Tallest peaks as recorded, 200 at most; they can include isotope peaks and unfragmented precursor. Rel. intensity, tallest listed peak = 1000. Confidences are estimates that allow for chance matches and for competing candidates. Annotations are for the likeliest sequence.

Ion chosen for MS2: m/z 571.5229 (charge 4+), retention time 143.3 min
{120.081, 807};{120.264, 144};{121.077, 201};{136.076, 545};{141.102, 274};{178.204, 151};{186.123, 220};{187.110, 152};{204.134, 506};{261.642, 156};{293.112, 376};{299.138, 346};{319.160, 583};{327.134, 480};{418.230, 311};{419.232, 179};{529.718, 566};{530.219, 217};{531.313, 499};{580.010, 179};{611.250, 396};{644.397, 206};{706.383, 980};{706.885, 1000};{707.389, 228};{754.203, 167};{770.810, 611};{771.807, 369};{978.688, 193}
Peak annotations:
| m/z | ion |
|---|---|
| 120.08 | Imm-F |
| 136.08 | Imm-Y |
| 186.12 | y2-H2O |
| 187.11 | y2-NH3 |
| 204.13 | y2 |
| 293.11 | int EY |
| 319.16 | y3 |
| 418.23 | y4 |
| 419.23 | y4 isotope |
| 529.72 | b8++ |
| 530.22 | b8++ isotope |
| 531.31 | y5 |
| 611.25 | b9++ |
| 644.40 | y6 |
| 770.81 | b12++ |
Peptide call: NHPHWC(cam)PEYFGDVILVN(deam)GK, 90%
Mods: carbamidomethylation on C6 and deamidation on N17
Monoisotopic mass: 2282.0579 Da
Precursor mass error: +2.0 ppm
Explained intensity: 56%
Bonds covered: 8 of 18
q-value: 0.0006
Source protein: Plastocyanin-like domain-containing protein (LOC112273318, A0A2K1IW34)

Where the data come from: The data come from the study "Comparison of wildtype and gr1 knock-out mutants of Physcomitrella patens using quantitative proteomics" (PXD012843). The sample was obtained from Physcomitrium patens. 15N metabolic labelling of protonema, mill homogenisation, SDS extraction, FASP tryptic digestion; nanoLC C18 50 cm gradient on Q Exactive Plus, positive mode, top-12 HCD data-dependent acquisition. The sample: material: protonema; treatment: low light; mixed genotypes: wild type background (plastid roGFP2 sensor line) and gr1 knockout. The digest was prepared with trypsin. Fragment ions were generated by HCD.